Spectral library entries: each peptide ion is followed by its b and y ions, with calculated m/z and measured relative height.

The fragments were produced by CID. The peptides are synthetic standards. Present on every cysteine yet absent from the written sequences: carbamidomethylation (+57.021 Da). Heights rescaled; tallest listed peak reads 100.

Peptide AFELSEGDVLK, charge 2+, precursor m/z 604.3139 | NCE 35
[
219.11/27.7% b2+
260.20/6.6% y2+
348.16/30.7% b3+
359.27/4.6% y3+
374.20/2.3% y7++
430.74/0.1% y8++
461.24/29.5% b4+
474.29/8.9% y4+
495.26/13.6% y9++
531.31/36.9% y5+
548.27/13.8% b5+
568.80/6.3% y10++
660.36/34.8% y6+
677.31/12.1% b6+
734.34/4.3% b7+
747.39/100.0% y7+
849.36/4.0% b8+
860.47/57.8% y8+
948.43/8.7% b9+
989.51/55.1% y9+
1061.52/14.3% b10+
1136.58/0.2% y10+
]

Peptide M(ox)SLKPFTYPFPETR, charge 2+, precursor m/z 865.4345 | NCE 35
[
276.17/2.8% y2+
348.16/11.7% b3+
455.23/0.2% y7++
476.25/3.9% b4+
502.26/5.6% y4+
541.27/1.2% b9++
573.31/2.1% b5+
649.33/4.8% y5+
663.33/0.3% b11++
691.86/8.9% y11++
720.37/10.6% b6+
727.85/1.5% b12++
746.38/19.2% y6+
748.40/4.1% y12++
778.38/2.1% b13++
791.92/3.9% y13++
821.42/7.6% b7+
909.45/6.5% y7+
984.49/5.0% b8+
1010.49/6.4% y8+
1081.54/1.1% b9+
1157.56/3.0% y9+
1228.61/0.8% b10+
1254.62/100.0% y10+
1325.66/0.6% b11+
1382.71/6.3% y11+
1454.70/8.4% b12+
1495.79/1.4% y12+
1555.75/3.0% b13+
1582.83/0.3% y13+
]

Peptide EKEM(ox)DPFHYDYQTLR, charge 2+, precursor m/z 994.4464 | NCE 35
[
288.20/0.4% y2+
387.19/1.0% b3+
389.25/1.9% y3+
517.31/2.8% y4+
534.22/1.1% b4+
548.26/2.0% y8++
621.80/1.3% y9++
649.25/24.7% b5+
670.33/5.9% y10++
680.37/47.4% y5+
736.30/0.6% b11++
795.40/11.9% y6+
800.32/0.7% b12++
801.36/9.5% y12++
850.85/0.4% b13++
865.88/6.0% y13++
893.37/1.4% b7+
907.39/0.8% b14++
958.46/21.0% y7+
1030.43/4.0% b8+
1095.52/12.5% y8+
1193.49/2.9% b9+
1242.59/1.2% y9+
1308.52/16.7% b10+
1339.64/100.0% y10+
1454.67/5.0% y11+
1471.58/0.5% b11+
1599.64/0.7% b12+
1601.71/0.9% y12+
1700.69/0.3% b13+
1730.75/0.4% y13+
1813.77/1.5% b14+
]

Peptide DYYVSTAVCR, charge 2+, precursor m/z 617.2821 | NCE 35
[
175.12/0.9% y1+
279.10/13.4% b2+
335.15/20.5% y2+
347.17/0.1% y6++
396.71/0.5% y7++
434.22/38.3% y3+
442.16/47.1% b3+
478.24/16.2% y8++
505.26/24.6% y4+
541.23/55.4% b4+
559.77/2.0% y9++
606.30/24.3% y5+
628.26/7.1% b5+
693.33/100.0% y6+
729.31/6.7% b6+
792.40/43.1% y7+
800.35/12.5% b7+
899.41/13.8% b8+
955.47/31.2% y8+
1059.45/8.4% b9+
]

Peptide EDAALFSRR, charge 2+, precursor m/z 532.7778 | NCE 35
[
175.12/3.0% y1+
245.08/0.7% b2+
283.16/0.7% y4++
316.11/1.2% b3+
331.22/0.9% y2+
339.71/1.5% y5++
375.22/2.3% y6++
387.15/1.1% b4+
410.74/100.0% y7++
418.25/1.6% y3+
468.26/14.4% y8++
500.24/1.8% b5+
565.32/2.3% y4+
647.30/0.8% b6+
678.40/1.0% y5+
734.34/0.2% b7+
749.44/0.4% y6+
820.48/0.4% y7+
890.44/5.0% b8+
935.51/0.1% y8+
]

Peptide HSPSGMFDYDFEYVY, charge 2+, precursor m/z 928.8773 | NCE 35
[
281.15/1.2% y2+
372.66/0.3% b7++
409.18/0.6% b4+
430.17/0.2% b8++
444.21/1.3% y3+
466.20/0.4% b5+
511.71/0.2% b9++
569.22/0.3% b10++
573.26/0.7% y4+
597.24/1.5% b6+
642.75/1.0% b11++
707.27/3.0% b12++
720.32/1.1% y5+
744.31/3.2% b7+
788.81/46.5% b13++
835.35/0.9% y6+
838.34/100.0% b14++
859.34/2.8% b8+
998.41/1.3% y7+
1022.40/4.1% b9+
1113.44/1.7% y8+
1137.43/2.8% b10+
1260.51/1.7% y9+
1284.50/3.3% b11+
1391.55/0.2% y10+
1413.54/8.6% b12+
1448.57/0.7% y11+
1576.60/12.0% b13+
1675.67/1.0% b14+
]

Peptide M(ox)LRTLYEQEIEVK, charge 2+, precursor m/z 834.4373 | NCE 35
[
246.18/11.5% y2+
261.13/0.6% b2+
373.21/1.7% y6++
375.22/16.6% y3+
397.72/1.5% b6++
417.23/5.2% b3+
462.24/4.1% b7++
488.31/27.4% y4+
518.28/5.6% b4+
519.26/1.2% y8++
526.27/10.6% b8++
590.79/53.0% b9++
617.35/11.1% y5+
626.33/1.9% y10++
631.36/23.2% b5+
647.33/11.2% b10++
704.38/12.9% y11++
711.85/18.2% b11++
745.41/26.1% y6+
761.38/3.3% b12++
794.42/39.4% b6+
874.45/9.9% y7+
923.47/51.7% b7+
1037.52/11.9% y8+
1051.52/28.3% b8+
1150.60/6.6% y9+
1180.57/94.0% b9+
1251.65/5.6% y10+
1293.65/48.6% b10+
1407.75/0.5% y11+
1422.69/100.0% b11+
1521.76/48.7% b12+
]

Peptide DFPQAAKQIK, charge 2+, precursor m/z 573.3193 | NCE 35
[
260.20/1.3% y2+
263.10/1.9% b2+
294.20/0.1% y5++
360.16/0.6% b3+
379.70/0.9% b7++
388.26/1.8% y3+
393.75/1.9% y7++
442.27/100.0% y8++
488.21/1.6% b4+
500.27/1.3% b9++
515.81/60.8% y9++
516.35/60.8% y4+
559.25/5.1% b5+
587.39/4.8% y5+
630.29/2.1% b6+
658.42/12.9% y6+
758.38/5.5% b7+
786.48/4.5% y7+
883.54/12.2% y8+
886.44/2.3% b8+
999.53/4.2% b9+
1030.60/0.1% y9+
]

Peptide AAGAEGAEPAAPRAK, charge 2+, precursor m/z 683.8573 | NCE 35
[
200.10/0.9% b3+
218.15/0.5% y2+
271.14/1.8% b4+
374.25/0.7% y3+
400.18/4.8% b5+
420.24/0.2% y8++
457.20/3.2% b6+
471.30/38.4% y4+
484.27/5.2% y10++
528.24/6.0% b7+
542.34/10.0% y5+
548.79/6.5% y11++
575.29/0.6% b13++
584.31/4.4% y12++
610.80/2.7% b14++
612.82/15.8% y13++
613.38/9.6% y6+
648.34/4.7% y14++
657.28/22.1% b8+
710.43/100.0% y7+
754.34/1.7% b9+
825.37/4.4% b10+
839.47/26.5% y8+
896.41/18.0% b11+
910.51/9.3% y9+
967.53/31.2% y10+
993.46/0.3% b12+
1096.57/8.3% y11+
1149.56/1.0% b13+
1167.61/0.3% y12+
1220.60/1.6% b14+
1224.63/0.9% y13+
]

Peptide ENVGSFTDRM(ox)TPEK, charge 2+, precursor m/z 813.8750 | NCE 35
[
244.09/5.1% b2+
276.16/1.8% y2+
343.16/6.5% b3+
373.21/58.3% y3+
400.18/1.7% b4+
474.26/6.1% y4+
487.21/4.7% b5+
497.24/1.6% y8++
577.25/1.3% b10++
614.29/15.3% y10++
621.29/7.4% y5+
627.77/11.0% b11++
642.80/31.7% y11++
676.30/2.2% b12++
692.33/29.5% y12++
735.33/4.1% b7+
740.82/20.1% b13++
749.35/64.0% y13++
777.39/100.0% y6+
850.36/27.6% b8+
892.42/12.5% y7+
993.47/17.0% y8+
1006.46/10.5% b9+
1140.54/31.7% y9+
1153.49/9.2% b10+
1227.57/10.3% y10+
1254.54/58.8% b11+
1284.59/19.8% y11+
1351.59/2.5% b12+
1383.66/1.9% y12+
1480.64/18.1% b13+
]